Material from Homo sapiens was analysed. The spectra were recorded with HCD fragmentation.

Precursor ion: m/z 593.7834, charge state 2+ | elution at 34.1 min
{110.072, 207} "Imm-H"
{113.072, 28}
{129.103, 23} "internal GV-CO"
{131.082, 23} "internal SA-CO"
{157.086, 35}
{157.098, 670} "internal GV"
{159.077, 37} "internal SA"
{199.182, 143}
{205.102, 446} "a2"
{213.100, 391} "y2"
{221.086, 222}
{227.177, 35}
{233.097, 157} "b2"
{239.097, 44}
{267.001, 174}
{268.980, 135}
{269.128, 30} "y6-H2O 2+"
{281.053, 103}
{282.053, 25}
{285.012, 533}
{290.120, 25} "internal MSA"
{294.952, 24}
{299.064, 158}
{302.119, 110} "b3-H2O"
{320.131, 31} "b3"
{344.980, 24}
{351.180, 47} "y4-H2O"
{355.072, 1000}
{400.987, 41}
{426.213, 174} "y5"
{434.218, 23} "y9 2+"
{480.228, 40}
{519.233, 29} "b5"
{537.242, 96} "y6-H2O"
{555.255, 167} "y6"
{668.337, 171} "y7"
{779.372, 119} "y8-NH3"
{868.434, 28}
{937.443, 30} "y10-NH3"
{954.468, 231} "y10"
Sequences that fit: {"TMSAQIEGGVHG": 0.99}
PTMs: none | Calculated monoisotopic mass: 1185.5448 Da | Mass error: +6.3 ppm | Intensity explained: 54% | Source protein: Inosine-5'-monophosphate dehydrogenase 1 (IMPDH1, P20839) | Residues: 494-505 | Organism: Homo sapiens | Precursor neutral mass: 1185.552 Da | Order not fixed by the main ion series: T1-M2, A4-Q5, G8-V10, H11-G12